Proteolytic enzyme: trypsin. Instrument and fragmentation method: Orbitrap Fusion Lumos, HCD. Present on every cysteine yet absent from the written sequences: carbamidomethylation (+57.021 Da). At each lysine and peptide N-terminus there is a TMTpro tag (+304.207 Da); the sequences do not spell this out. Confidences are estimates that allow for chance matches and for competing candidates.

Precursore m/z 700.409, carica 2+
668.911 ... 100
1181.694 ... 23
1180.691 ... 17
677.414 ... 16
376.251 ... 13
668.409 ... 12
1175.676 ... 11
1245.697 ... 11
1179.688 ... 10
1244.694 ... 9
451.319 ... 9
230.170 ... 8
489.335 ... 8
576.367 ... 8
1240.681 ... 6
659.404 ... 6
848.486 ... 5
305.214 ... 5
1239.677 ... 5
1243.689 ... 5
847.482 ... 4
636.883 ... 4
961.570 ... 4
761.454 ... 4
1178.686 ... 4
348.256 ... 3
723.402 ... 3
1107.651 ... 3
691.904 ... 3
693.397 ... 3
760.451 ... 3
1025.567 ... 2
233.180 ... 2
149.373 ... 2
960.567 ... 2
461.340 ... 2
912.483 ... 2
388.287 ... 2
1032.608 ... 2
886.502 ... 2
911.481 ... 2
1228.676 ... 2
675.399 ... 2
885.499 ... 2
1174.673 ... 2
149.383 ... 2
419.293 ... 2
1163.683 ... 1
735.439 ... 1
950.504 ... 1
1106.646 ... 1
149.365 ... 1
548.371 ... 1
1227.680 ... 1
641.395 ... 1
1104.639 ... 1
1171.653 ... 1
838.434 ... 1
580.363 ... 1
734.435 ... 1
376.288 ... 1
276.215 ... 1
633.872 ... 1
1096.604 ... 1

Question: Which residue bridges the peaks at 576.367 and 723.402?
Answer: They sit 147.035 apart, and that matches methionine (M) with oxidation (residue mass 147.035).

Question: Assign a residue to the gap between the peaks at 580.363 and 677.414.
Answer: The peaks are 97.051 apart, matching proline (P) with residue mass 97.053.

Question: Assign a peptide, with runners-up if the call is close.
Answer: ALSM(ox)PEK (0.99)

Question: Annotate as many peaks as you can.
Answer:
451.319 → y1 +K
580.363 → y2 +E
677.414 → y3 +P
911.481 → y5 +SM(ox)
376.251 → b1 +A
489.335 → b2 +L
576.367 → b3 +S
723.402 → b4 +M(ox)
659.404 → y3-H2O
760.451 → y4-CH4SO
847.482 → y5-CH4SO
960.567 → y6-CH4SO
885.499 → b6-CH4SO
348.256 → a1
461.340 → a2
548.371 → a3
668.409 → parent-CH4SO^2
305.214 → tag ion
912.483 → y5 M+1

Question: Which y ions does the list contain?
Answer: y1, y2, y3 and y5.

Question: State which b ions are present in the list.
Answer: b1, b2, b3 and b4.

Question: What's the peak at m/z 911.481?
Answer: That peak, m/z 911.481, is y5: the last 5 residues (SMPEK), charge 1+.

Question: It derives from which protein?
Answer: F-box only protein 7 (FBXO7, Q9Y3I1), residues 221 to 227.